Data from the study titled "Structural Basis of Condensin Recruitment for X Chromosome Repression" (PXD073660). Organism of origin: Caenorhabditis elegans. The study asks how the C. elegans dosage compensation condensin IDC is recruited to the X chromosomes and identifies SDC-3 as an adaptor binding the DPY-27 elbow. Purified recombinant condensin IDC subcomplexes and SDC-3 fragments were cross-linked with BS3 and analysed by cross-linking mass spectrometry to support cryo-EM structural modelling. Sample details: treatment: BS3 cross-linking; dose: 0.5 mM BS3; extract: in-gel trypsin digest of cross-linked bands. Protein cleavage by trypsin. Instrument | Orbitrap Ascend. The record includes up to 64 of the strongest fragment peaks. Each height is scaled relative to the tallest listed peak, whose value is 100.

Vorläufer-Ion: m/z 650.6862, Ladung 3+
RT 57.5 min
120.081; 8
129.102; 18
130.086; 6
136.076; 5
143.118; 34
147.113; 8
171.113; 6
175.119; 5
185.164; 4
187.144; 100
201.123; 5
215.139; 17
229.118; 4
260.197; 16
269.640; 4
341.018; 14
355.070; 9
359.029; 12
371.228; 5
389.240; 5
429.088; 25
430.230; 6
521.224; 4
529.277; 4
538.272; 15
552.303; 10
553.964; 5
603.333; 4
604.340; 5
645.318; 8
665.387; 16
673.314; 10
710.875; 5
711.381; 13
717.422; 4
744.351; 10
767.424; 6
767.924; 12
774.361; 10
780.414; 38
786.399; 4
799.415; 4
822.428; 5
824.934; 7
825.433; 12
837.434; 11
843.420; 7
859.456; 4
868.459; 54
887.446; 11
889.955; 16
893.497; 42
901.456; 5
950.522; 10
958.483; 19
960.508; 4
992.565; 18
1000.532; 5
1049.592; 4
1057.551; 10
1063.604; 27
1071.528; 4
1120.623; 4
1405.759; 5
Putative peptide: TISDKD(cam)GIAVIDLYELK, probability 55%; alternatively TISDK(cam)DGIAVIDLYELK, probability 15%
Measured neutral mass: 1949.037 Da
Matched peaks under the best match:
ion	m/z
a(2)	187.144
y(15)²⁺	868.459
y(7)	893.497
y(6)	780.414
GI-CO internal	143.118
y(9)	1063.604
b(9)	958.483
y(8)	992.565
y(1)-H2O	129.102
b(2)	215.139
y(5)	665.387
y(2)	260.197
b(8)	887.446
y(4)	552.303
b(10)	1057.551
b(7)	774.361
y(1)	147.113
GI internal	171.113
y(1)-NH3	130.086
y(13)²⁺	767.424
y(12)	1405.759
IS internal	201.123
Imm-Y	136.076
y(3)-H2O	371.228
y(3)	389.240
b(10)²⁺	529.277
DLYE internal	521.224
y(15)-H2O²⁺	859.456
ID internal	229.118